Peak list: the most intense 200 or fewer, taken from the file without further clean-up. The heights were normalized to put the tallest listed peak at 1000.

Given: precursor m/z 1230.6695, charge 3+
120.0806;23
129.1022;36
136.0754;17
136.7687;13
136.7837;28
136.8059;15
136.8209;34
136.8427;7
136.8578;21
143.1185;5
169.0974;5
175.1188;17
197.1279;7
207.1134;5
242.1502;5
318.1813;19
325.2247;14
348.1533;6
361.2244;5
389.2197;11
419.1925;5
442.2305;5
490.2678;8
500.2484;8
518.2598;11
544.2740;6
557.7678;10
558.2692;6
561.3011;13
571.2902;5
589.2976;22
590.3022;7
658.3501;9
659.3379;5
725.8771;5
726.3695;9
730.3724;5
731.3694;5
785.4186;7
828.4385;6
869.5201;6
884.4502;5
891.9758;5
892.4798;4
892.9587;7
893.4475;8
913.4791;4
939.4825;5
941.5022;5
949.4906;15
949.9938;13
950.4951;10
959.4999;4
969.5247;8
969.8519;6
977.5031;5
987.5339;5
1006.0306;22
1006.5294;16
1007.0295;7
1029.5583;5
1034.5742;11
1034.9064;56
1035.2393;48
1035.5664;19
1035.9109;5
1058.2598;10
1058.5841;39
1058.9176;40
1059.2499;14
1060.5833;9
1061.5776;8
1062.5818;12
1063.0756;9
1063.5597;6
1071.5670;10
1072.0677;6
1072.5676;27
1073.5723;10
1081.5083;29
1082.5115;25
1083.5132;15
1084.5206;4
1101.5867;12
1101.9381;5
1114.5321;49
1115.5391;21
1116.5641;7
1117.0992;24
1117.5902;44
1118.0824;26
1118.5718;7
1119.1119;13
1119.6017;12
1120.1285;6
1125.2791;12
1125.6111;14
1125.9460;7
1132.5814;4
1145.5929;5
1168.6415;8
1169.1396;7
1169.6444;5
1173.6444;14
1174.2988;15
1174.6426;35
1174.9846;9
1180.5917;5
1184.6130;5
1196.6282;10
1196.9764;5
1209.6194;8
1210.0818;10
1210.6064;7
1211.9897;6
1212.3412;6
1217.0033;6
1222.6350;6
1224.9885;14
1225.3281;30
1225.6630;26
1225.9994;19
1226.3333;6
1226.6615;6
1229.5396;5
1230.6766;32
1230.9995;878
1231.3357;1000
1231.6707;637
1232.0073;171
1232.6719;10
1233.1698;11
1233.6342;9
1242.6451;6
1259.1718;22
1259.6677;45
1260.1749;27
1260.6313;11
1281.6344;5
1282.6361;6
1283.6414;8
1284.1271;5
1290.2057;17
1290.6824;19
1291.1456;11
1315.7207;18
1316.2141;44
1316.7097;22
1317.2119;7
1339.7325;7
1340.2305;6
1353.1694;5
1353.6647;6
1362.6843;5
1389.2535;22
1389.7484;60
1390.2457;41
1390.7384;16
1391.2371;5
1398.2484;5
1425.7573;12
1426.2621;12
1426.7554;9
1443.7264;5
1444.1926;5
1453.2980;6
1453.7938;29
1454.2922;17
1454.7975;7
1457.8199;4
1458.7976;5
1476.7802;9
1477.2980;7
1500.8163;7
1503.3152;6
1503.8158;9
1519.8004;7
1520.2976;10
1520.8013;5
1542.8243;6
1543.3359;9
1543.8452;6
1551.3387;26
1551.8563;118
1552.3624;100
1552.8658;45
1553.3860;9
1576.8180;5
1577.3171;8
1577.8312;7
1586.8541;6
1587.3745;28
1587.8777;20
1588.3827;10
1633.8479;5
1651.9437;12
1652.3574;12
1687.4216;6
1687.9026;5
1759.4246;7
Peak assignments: 175.12 -> y1 +R | 561.30 -> y5 | 658.35 -> y6 +P | 1117.10 -> y21++ | 1259.17 -> y24++ +GNL | 1315.72 -> y25++ +L | 1389.25 -> y26++ +F | 1453.30 -> y27++ +K | 1551.34 -> y29++ +PV | 1586.85 -> y30++ +A | 318.18 -> b3 +GLF | 389.22 -> b4 +A | 518.26 -> b5 +E | 589.30 -> b6 +A | 785.42 -> b8 +PV | 1060.58 -> b10 +KF | 1173.64 -> b11 +L | 1457.82 -> b14 +GNL | 544.27 -> y5-NH3 | 884.45 -> y8-NH3 | 1542.82 -> y29-NH3++ | 500.25 -> b5-H2O | 571.29 -> b6-H2O | 143.12 -> a2 | 361.22 -> a4 | 490.27 -> a5 | 1224.99 -> prec-NH3+++ | 242.15 -> GAI internal | 325.22 -> PVK internal | 348.15 -> FAE internal | 419.19 -> FAEA internal | 120.08 -> immonium F | 136.08 -> immonium Y | 590.30 -> b6 13C | 1061.58 -> b10 13C | 1225.33 -> prec-NH3+++ 13C | 1225.66 -> prec-NH3+++ 13C2 | 1226.00 -> prec-NH3+++ 13C3 | 1259.67 -> y24++ 13C | 1260.17 -> y24++ 13C2 | 1316.21 -> y25++ 13C | 1316.71 -> y25++ 13C2 | 1317.21 -> y25++ 13C3 | 1389.75 -> y26++ 13C | 1390.25 -> y26++ 13C2 | 1390.74 -> y26++ 13C3 | 1543.34 -> y29-NH3++ 13C | 1543.85 -> y29-NH3++ 13C2
Likeliest peptide: GLFAEAPVKFLGNLPYSAGGAILQNFLSRPSAVER
Confidence in the match: fairly high, 90%
Modified residues: none; Elemental formula: C170H265N45O47; Intensity explained: 14%; Backbone bonds with an ion: 12 of 34; Protein match: Ribosomal RNA small subunit methyltransferase A (rsmA, B2UR67); Position in protein: 105-139; Measured neutral mass: 3688.987 Da; Order taken from the database: G1-F3, P7-V8, G12-L14, P15-R29, S31-E34

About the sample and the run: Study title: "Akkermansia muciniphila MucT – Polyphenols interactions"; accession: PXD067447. Sampled organism(s): Akkermansia muciniphila ATCC BAA-835. The sample: strain: MucT (ATCC BAA-835); material: cells; medium: basal medium; treatment: vehicle control; time: 21 h. The protein sample was treated with trypsin for digestion. The mass spectrometer used was Orbitrap Exploris 480, with HCD as the fragmentation method.